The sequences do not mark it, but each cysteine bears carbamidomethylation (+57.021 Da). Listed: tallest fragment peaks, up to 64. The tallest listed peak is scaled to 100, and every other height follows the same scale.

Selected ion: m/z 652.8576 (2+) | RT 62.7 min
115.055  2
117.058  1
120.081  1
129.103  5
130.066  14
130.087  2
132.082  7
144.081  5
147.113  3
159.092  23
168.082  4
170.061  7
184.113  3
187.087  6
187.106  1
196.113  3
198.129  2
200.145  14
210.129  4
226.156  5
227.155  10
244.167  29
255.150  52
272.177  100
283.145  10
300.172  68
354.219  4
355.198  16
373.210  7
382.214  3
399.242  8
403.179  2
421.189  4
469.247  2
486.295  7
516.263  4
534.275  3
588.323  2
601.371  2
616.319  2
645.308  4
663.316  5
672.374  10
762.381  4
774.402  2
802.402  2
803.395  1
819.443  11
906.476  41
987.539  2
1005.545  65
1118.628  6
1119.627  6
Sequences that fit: {"WLVSFWLEPK": "99%"}
PTMs: none; Formula: C67H93N13O14; Mass error: +3.2 ppm; Neutral mass: 1303.701 Da; Residues whose order the peaks leave open: none
Peaks accounted for: 147.11 is y1, 244.17 is y2, 373.21 is y3, 486.30 is y4, 672.37 is y5, 819.44 is y6, 906.48 is y7, 1005.55 is y8, 1118.63 is y9, 300.17 is b2, 399.24 is b3, 129.10 is y1-H2O, 130.09 is y1-NH3, 226.16 is y2-H2O, 355.20 is y3-H2O, 987.54 is y8-H2O, 272.18 is a2, 403.18 is int. SFW-H2O, 421.19 is int. SFW, 534.28 is int. SFWL, 120.08 is immonium F, 159.09 is immonium W, 1119.63 is y9 13C

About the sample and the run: The sample was sourced from Homo sapiens. For digestion, trypsin was used. Fragmented by HCD.